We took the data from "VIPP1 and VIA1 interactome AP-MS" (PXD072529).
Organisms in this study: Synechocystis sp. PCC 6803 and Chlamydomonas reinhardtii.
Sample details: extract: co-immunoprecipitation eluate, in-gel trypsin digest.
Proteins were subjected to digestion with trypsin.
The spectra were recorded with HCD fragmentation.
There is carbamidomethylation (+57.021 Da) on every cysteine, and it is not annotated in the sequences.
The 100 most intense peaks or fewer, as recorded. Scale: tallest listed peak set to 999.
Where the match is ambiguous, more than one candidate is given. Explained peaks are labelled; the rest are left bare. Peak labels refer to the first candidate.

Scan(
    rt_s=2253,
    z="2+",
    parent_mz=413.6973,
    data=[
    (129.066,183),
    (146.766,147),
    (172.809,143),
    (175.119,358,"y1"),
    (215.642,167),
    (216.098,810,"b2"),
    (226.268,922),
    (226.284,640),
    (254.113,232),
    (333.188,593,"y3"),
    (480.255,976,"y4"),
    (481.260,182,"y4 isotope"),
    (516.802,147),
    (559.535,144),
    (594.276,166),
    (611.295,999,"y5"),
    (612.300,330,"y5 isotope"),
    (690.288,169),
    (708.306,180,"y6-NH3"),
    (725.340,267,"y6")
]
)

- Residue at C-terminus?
  It is arginine (R).

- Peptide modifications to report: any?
  Negative.

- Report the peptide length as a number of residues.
  Length: 7 residues.

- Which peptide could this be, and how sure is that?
  TNMFSAR
Confidence: 99%